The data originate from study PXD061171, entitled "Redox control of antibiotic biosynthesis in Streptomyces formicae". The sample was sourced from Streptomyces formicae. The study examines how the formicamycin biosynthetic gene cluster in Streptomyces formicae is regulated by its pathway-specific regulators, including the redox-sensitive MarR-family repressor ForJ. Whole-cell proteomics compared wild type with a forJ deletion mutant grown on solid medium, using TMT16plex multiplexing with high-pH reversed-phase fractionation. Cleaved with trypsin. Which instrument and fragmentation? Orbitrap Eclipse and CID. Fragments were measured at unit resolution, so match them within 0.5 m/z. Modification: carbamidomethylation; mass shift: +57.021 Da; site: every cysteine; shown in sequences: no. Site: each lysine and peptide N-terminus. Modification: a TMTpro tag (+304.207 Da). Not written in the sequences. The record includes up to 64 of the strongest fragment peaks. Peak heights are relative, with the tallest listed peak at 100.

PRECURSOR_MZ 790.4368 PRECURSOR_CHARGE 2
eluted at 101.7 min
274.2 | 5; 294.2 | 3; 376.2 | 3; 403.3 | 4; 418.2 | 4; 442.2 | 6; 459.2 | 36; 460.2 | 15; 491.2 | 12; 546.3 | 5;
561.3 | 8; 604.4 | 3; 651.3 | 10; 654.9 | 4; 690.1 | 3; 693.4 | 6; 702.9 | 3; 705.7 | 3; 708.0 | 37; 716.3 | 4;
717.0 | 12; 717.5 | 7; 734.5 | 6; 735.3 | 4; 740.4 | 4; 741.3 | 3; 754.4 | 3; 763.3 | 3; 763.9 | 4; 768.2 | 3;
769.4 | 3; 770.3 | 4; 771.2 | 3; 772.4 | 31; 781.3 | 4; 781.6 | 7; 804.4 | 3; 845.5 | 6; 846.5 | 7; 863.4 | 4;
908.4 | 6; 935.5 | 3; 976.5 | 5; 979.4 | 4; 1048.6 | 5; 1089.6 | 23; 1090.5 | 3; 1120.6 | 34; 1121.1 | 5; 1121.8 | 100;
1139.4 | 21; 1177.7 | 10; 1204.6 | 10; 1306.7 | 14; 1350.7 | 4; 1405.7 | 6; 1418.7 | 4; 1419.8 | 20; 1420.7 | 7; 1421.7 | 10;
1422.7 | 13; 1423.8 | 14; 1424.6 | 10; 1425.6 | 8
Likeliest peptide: ADLLSMLEEVR [0.95]
Mods: only the fixed ones | Formula: C62[13C]7H119N15[15N]2O22S | Monoisotopic mass: 1578.8612 Da | Error: -1.4 ppm | Bonds covered: 10 of 10 | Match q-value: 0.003 | From protein: Cell division initiation protein (KY5_5750, A0A291QGS6) | Protein positions: 31-41 | Protein's organism: Streptomyces formicae | Order taken from the database: none
Explained peaks: y2 = 274.2 | b1 = 376.2 | y3 = 403.3 | b2 = 491.2 | b3 = 604.4 | b4 = 717.5 | parent-H2O++ = 781.6 | b5 = 804.4 | y7-H2O = 845.5 | y7-NH3 = 846.5 | y7 = 863.4 | b6 = 935.5 | y8 = 976.5 | b7 = 1048.6 | y9 = 1089.6 | y9 isotope = 1090.5 | b8 = 1177.7 | y10 = 1204.6 | b9 = 1306.7 | b10 = 1405.7